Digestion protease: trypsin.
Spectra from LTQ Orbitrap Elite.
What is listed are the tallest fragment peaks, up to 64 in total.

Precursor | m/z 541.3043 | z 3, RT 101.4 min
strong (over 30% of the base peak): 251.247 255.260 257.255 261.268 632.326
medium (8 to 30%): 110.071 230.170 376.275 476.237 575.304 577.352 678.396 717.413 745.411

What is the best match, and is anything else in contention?
[TMT6plex]-DMVGIAQTGSGK[TMT6plex]
Confidence: 0.99

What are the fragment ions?
y1 (376.28); y4 (577.35); y5 (678.40); b2 (476.24); b3 (575.30); b4 (632.33); b5 (745.41); a5 (717.41); cleaved tag (230.17)

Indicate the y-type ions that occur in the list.
y1, y4 and y5.

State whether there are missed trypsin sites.
No missed sites.